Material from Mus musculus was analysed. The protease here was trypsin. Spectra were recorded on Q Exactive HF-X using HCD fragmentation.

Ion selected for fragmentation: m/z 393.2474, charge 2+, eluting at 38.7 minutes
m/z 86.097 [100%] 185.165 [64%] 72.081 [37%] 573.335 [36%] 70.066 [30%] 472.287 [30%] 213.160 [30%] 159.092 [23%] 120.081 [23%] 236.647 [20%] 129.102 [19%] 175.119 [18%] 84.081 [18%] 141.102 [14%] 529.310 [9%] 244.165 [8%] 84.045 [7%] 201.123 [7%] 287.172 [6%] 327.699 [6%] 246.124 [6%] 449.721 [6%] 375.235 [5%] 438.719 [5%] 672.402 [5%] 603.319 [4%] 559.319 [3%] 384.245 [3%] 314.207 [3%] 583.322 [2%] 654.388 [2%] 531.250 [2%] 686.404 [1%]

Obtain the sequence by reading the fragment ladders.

The precursor ion (m/z 393.2474, charge 2+) has a neutral mass of 784.480 Da.

y ions: C-terminus first, starting mass water plus a proton (19.018):
y1 175.119: +156.101 = R
y3 375.235: +200.116 = a gap that fits L/I + S, or T + V (order open)
y4 472.287: +97.052 = P
y5 573.335: +101.048 = T
y6 672.402: +99.067 = V
Taking the last y ion from MH+ leaves 113.09 = L/I

b series, reading in from the N-terminus, initial value a proton (1.007):
b2 213.160: +212.153 = a gap that fits L/I + V (order open)
b3 314.207: +101.047 = T

These singly charged ions give only part of the sequence: LVTP[200.116 Da]R. Any L could be I.

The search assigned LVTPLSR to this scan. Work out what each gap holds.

- LS: calculated 200.116, observed 200.116
The peptide's calculated mass is 784.481 Da.

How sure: near certain
Explained peaks: y_1 = 175.119 | y_3 = 375.235 | y_4 = 472.287 | y_4^2 = 236.647 | y_5 = 573.335 | y_5^2 = 287.172 | y_6 = 672.402 | b_2 = 213.160 | b_3 = 314.207 | y_6-H2O = 654.388 | y_6-H2O^2 = 327.699 | a_2 = 185.165 | parent-H2O^2 = 384.245 | int(VT) = 201.123 | imm. P = 70.066 | imm. V = 72.081 | imm. L/I = 86.097